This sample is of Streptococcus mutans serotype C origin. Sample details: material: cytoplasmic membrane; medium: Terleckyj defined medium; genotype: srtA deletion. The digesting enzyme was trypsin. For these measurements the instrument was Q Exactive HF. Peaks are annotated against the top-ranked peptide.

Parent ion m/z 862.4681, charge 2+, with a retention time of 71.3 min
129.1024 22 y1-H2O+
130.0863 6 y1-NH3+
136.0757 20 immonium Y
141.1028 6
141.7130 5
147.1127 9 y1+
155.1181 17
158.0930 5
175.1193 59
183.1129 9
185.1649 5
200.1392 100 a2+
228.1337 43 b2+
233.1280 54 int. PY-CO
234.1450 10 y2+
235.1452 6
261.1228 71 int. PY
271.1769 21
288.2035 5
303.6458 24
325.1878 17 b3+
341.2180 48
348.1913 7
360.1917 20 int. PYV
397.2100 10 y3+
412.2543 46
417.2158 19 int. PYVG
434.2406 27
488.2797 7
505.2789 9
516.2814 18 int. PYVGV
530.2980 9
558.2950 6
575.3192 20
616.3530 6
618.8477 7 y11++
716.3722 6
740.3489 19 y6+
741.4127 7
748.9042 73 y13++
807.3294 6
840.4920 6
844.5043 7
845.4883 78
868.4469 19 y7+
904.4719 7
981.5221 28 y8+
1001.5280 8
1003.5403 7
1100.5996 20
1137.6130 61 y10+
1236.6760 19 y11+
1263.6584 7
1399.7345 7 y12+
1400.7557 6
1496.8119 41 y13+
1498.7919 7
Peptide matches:
  NLPYVGVLKEDVYSK [99%]
Modified residues: none | Elemental formula: C80H126N18O24 | Calculated mass: 1722.9192 Da | Error: +1.4 ppm | Intensity explained: 57% | Source protein: Hypoxanthine-guanine phosphoribosyltransferase (hpt, Q8DWM8) | Taxon: Streptococcus mutans